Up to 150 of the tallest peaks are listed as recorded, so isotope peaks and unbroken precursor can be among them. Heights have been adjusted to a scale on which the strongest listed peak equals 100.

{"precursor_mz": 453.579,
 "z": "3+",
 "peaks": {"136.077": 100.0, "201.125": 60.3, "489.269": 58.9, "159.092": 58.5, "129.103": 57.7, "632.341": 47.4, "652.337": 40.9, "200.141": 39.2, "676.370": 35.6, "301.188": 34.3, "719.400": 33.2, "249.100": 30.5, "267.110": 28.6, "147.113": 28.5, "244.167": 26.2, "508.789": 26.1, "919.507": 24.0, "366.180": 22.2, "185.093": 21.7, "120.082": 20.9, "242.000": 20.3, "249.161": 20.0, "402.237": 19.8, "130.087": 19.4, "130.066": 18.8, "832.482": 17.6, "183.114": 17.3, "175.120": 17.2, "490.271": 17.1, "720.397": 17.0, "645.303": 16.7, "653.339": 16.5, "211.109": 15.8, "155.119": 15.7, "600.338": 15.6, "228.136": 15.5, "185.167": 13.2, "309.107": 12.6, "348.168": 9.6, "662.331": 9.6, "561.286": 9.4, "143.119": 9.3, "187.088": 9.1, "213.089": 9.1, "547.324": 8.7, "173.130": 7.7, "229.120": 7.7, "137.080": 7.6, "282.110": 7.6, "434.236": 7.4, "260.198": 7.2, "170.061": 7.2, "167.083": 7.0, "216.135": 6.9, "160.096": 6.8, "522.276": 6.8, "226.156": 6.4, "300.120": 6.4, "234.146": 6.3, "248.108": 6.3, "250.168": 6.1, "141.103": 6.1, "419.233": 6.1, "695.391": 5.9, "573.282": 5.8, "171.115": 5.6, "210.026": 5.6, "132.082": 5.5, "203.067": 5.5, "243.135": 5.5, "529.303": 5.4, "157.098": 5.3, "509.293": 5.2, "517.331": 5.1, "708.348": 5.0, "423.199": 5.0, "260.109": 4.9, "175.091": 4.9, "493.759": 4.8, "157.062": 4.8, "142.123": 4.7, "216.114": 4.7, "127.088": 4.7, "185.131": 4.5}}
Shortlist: {"NLDPSISDEKLK": 0.99}
Modifications: none
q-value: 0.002
Protein match: Polyadenylate-binding protein 2 (PAB2, P42731)
Species: Arabidopsis thaliana
Order not shown by the fragments: N1-L2, S7-D8, E9-K10
Annotated peaks:
y1	147.11
y2	260.20
y4	517.33
y6	719.40
y7	832.48
y8	919.51
y9²⁺	508.79
b2	228.14
y1-H2O	129.10
y1-NH3	130.09
y4-H2O²⁺	250.17
b2-NH3	211.11
a2	200.14
y9²⁺ M+1	509.29
y6 M+1	720.40

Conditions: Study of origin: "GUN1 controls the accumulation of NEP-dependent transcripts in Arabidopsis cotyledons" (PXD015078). Sample organism: Arabidopsis thaliana. Sample details: strain: Col-0; genotype: wild type; material: seedlings (cotyledons); treatment: lincomycin; time: 6 days after sowing; extract: soluble protein fraction. Digestion of the proteins employed trypsin. Instrument for these spectra: Q Exactive.